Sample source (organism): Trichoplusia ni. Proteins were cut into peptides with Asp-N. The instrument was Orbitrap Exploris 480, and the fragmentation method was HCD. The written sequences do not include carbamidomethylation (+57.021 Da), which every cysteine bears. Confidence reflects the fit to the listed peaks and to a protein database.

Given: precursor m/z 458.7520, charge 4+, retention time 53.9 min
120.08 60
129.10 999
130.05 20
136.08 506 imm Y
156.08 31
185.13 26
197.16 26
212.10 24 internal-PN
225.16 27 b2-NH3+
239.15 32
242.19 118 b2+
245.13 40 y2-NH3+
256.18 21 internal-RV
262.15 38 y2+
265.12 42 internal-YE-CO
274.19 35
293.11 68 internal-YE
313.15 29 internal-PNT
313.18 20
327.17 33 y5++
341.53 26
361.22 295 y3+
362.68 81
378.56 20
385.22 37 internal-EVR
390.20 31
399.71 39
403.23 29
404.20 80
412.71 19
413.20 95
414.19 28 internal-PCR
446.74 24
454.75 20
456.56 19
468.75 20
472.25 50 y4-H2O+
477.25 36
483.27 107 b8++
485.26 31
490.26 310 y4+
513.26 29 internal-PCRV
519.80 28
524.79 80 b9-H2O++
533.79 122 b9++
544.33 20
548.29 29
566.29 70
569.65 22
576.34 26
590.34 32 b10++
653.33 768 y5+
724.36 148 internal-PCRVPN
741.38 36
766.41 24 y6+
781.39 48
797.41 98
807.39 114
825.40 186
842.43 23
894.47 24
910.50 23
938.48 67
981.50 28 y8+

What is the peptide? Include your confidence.
LKPCRVPNTLYEVRS
Estimated confidence: very high

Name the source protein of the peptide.
Kinesin-like protein KIF20B isoform X1 (LOC113499871, A0A7E5W7P1), residues 64 to 78.

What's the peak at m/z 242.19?
The ion b2+ gives the peak at m/z 242.19; it corresponds to the first 2 residues (LK), charge 1+.